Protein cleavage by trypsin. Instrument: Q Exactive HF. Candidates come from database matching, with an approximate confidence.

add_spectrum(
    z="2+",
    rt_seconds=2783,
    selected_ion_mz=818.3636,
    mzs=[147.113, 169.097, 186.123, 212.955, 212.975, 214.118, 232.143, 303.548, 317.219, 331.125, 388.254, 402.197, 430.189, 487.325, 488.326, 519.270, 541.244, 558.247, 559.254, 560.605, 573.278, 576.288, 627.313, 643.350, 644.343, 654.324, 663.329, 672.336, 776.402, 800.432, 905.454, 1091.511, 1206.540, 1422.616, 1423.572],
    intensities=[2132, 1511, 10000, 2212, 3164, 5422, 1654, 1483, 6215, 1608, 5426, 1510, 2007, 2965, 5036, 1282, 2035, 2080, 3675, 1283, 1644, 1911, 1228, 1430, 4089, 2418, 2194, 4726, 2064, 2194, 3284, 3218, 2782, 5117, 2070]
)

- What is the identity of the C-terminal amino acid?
  Arginine (R).

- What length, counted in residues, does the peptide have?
  Peptide length = 15 residues.

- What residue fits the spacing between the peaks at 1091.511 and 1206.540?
  The difference is 115.029, which corresponds to aspartate (D), residue mass 115.027.

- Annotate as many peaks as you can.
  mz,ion
232.143,y2
519.270,y4
576.288,y5
663.329,y6
776.402,y7
905.454,y8
1091.511,y10
1206.540,y11
1422.616,y13
214.118,b2
430.189,b4
186.123,a2
402.197,a4

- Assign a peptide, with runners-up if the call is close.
  NVSEDGEELSGC[Propionamide]LGR
Confidence: 99%

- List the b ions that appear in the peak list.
  b2 and b4.

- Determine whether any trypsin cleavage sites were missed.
  None.

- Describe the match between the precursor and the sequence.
  Compared with the calculated m/z (818.3676), the error amounts to -4.9 ppm.